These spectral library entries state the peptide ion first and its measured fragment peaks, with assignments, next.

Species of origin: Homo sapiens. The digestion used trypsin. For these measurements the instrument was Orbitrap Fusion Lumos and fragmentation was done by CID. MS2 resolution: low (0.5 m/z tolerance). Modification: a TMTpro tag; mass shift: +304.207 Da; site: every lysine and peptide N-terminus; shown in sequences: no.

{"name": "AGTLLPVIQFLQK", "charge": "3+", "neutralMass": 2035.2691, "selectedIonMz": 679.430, "peaks": [[388.33, 76], [389.29, 60], [429.44, 94, "b6++"], [438.32, 189], [450.56, 92], [451.40, 999, "y1"], [452.43, 135, "y1 M+1"], [479.03, 218, "b7++"], [531.49, 70], [532.46, 78], [535.40, 469, "b8++"], [536.01, 140], [550.47, 531], [551.41, 80], [561.42, 60, "y2-H2O"], [562.39, 132, "y2-NH3"], [564.50, 200], [578.58, 126], [579.45, 620, "y2"], [580.49, 109, "y2 M+1"], [585.38, 93], [587.48, 169], [599.64, 289, "b9++"], [630.21, 70], [631.62, 180], [632.51, 53], [635.05, 202], [636.11, 126], [639.08, 126, "y8++"], [641.81, 107], [643.82, 116], [647.42, 62, "b4"], [658.95, 87], [661.48, 105], [662.57, 53], [663.81, 141], [664.61, 82], [667.66, 154], [670.43, 85], [673.04, 212, "b10++"], [692.53, 259, "y3"], [712.09, 219], [712.84, 59], [717.85, 90], [729.52, 413, "b11++"], [730.16, 288], [734.98, 564], [735.59, 316], [737.10, 58], [744.16, 87], [749.70, 91], [750.50, 108], [755.62, 51], [760.51, 641, "b5"], [761.49, 134, "b5 M+1"], [793.71, 633, "b12++"], [794.64, 51], [826.57, 69], [839.57, 126, "y4"], [956.65, 168, "b7"], [957.60, 80, "b7 M+1"], [967.69, 52, "y5"], [1069.69, 165, "b8"], [1197.78, 64, "b9"]]}
Estimated probability: 0.99

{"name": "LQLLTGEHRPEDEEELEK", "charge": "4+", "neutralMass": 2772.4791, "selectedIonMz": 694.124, "peaks": [[418.34, 80, "b1"], [451.38, 729, "y1"], [452.34, 139, "y1 M+1"], [542.94, 100], [546.41, 72, "b2"], [552.15, 86], [562.40, 117, "y2-H2O"], [565.50, 183], [566.30, 67], [578.37, 166], [579.37, 266], [580.41, 540, "y2"], [581.35, 170, "y2 M+1"], [587.78, 178], [599.10, 91, "b8++"], [608.56, 80, "b13+++"], [620.42, 159], [623.42, 291], [633.54, 74], [634.99, 319], [644.56, 996], [650.43, 165], [651.63, 393, "b14+++"], [658.80, 298], [659.48, 263, "b3"], [661.57, 73], [662.42, 162], [663.06, 142, "y8++"], [667.73, 91], [673.30, 199], [674.10, 86], [677.07, 268, "b9++"], [678.05, 180], [679.05, 89], [682.50, 177], [684.38, 90], [685.63, 321], [716.52, 254, "b10-H2O++"], [717.59, 70], [732.25, 751, "b16+++"], [732.89, 346], [752.19, 195], [766.01, 88], [768.55, 195], [769.52, 117], [775.49, 999, "b17+++"], [813.49, 84], [847.73, 114, "b12++"], [858.01, 77, "y11++"], [871.88, 73], [872.72, 109], [873.70, 100], [912.27, 68, "b13++"], [951.24, 117, "y13++"], [963.53, 89], [976.74, 84, "b14++"], [1001.73, 104, "y14++"], [1041.29, 299, "b15++"], [1042.06, 84], [1226.69, 70], [1227.68, 100], [1230.69, 71], [1232.71, 148], [1233.67, 74]]}
Estimated probability: 0.99

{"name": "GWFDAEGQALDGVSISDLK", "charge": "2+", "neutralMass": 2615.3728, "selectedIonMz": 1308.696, "peaks": [[451.38, 189, "y1"], [564.42, 273, "y2"], [766.49, 292, "y4"], [810.47, 432, "b4"], [811.47, 290, "b4 M+1"], [966.58, 377, "y6"], [967.60, 308], [1010.52, 223, "b6"], [1011.51, 213], [1097.66, 129], [1122.73, 754, "y8"], [1123.71, 658, "y8 M+1"], [1124.71, 112], [1143.76, 185], [1144.55, 135], [1157.22, 136], [1194.23, 115], [1195.55, 144, "b8"], [1196.63, 232], [1237.71, 253, "y9"], [1238.68, 246, "y9 M+1"], [1245.72, 120], [1259.44, 182], [1266.72, 242, "b9"], [1267.69, 256], [1268.82, 133], [1272.12, 199], [1273.83, 117], [1276.48, 119], [1277.61, 166], [1278.69, 123], [1281.65, 119], [1282.69, 271], [1284.69, 110], [1291.48, 311], [1292.48, 140], [1293.30, 116], [1342.87, 105], [1350.90, 194, "y10"], [1351.80, 118, "y10 M+1"], [1378.95, 101], [1379.70, 203, "b10"], [1380.70, 259], [1399.24, 137], [1421.78, 147, "y11"], [1422.86, 195], [1448.48, 130], [1494.72, 616, "b11"], [1495.73, 999], [1496.69, 217], [1520.74, 215], [1606.89, 169, "y13"], [1607.90, 248], [1650.81, 237, "b13"], [1651.81, 437], [1652.81, 128], [1684.84, 177], [1685.80, 120], [1806.92, 187, "y15"], [1807.99, 379], [1808.89, 109], [1833.95, 146, "b15-NH3"], [1851.92, 115], [1922.97, 105]]}
Estimated probability: 0.99

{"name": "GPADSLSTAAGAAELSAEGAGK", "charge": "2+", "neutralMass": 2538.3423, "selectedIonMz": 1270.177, "peaks": [[451.42, 124, "y1"], [508.36, 330, "y2"], [636.42, 545, "y4"], [645.42, 999, "b4"], [646.39, 132, "b4 M+1"], [732.41, 129, "b5"], [765.56, 250, "y5"], [836.49, 312, "y6"], [845.47, 344, "b6"], [914.59, 127, "b7-H2O"], [923.54, 650, "y7"], [924.62, 219, "y7 M+1"], [932.58, 217, "b7"], [1015.56, 227, "b8-H2O"], [1033.56, 239, "b8"], [1036.63, 531, "y8"], [1037.58, 145, "y8 M+1"], [1086.66, 306, "b9-H2O"], [1104.63, 520, "b9"], [1105.56, 135, "b9 M+1"], [1118.14, 112], [1165.63, 433, "y9"], [1166.62, 150, "y9 M+1"], [1175.67, 840, "b10"], [1176.66, 219, "b10 M+1"], [1206.63, 154], [1225.39, 127], [1226.49, 336], [1232.67, 355, "b11"], [1233.66, 124, "b11 M+1"], [1236.70, 672, "y10"], [1237.85, 394, "y10 M+1"], [1238.84, 182], [1248.34, 147], [1252.46, 473], [1253.52, 107], [1303.71, 564, "b12"], [1304.72, 189, "b12 M+1"], [1307.68, 243, "y11"], [1314.76, 289], [1364.77, 950, "y12"], [1365.75, 363, "y12 M+1"], [1374.71, 482, "b13"], [1375.72, 153, "b13 M+1"], [1435.79, 731, "y13"], [1436.77, 237, "y13 M+1"], [1503.78, 622, "b14"], [1504.77, 244, "b14 M+1"], [1506.80, 472, "y14"], [1507.80, 218, "y14 M+1"], [1607.86, 318, "y15"], [1608.85, 143, "y15 M+1"], [1616.85, 593, "b15"], [1617.82, 298, "b15 M+1"], [1694.88, 475, "y16"], [1695.86, 203, "y16 M+1"], [1703.85, 205, "b16"], [1704.84, 136, "b16 M+1"], [1756.98, 163, "b17-H2O"], [1877.01, 134, "y18-H2O"], [1895.02, 950, "y18"], [1896.00, 453, "y18 M+1"], [1903.95, 440, "b18"], [1904.96, 288, "b18 M+1"]]}
Estimated probability: 0.99

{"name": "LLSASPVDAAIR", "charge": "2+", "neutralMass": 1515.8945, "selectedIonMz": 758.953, "peaks": [[305.21, 88], [390.34, 194, "a1"], [418.37, 703, "b1"], [430.32, 999, "y4"], [431.23, 100, "y4 M+1"], [451.36, 209], [531.43, 484, "b2"], [580.12, 121], [615.49, 90], [618.44, 249, "b3"], [660.36, 147], [661.49, 200, "a4"], [671.49, 102, "b4-H2O"], [689.51, 262, "b4"], [709.00, 134], [711.65, 101], [714.68, 94], [719.76, 92], [725.06, 125], [733.91, 112], [737.01, 165], [738.01, 113], [738.87, 140], [741.50, 255, "y7"], [742.77, 312], [743.62, 243], [744.35, 157], [747.25, 202], [748.15, 179], [750.09, 618, "parent-H2O++"], [776.47, 310, "b5"], [777.57, 117, "b5 M+1"], [811.80, 90], [828.47, 191, "y8"], [842.46, 134], [856.57, 264], [899.50, 220, "y9"], [909.79, 101], [913.56, 117], [952.53, 131], [953.92, 136], [958.40, 341], [959.63, 302], [960.47, 207], [972.56, 91, "b7"], [986.56, 564, "y10"], [987.53, 190, "y10 M+1"], [1059.72, 90], [1087.65, 978, "b8"], [1088.68, 235, "b8 M+1"], [1099.58, 757, "y11"], [1100.60, 299, "y11 M+1"], [1287.73, 100], [1342.81, 145, "b11"], [1343.76, 89, "b11 M+1"], [1355.82, 271], [1356.78, 540], [1357.78, 376], [1358.80, 186], [1359.75, 245], [1360.75, 425], [1361.76, 834], [1362.76, 504], [1363.73, 100]]}
Estimated probability: 0.99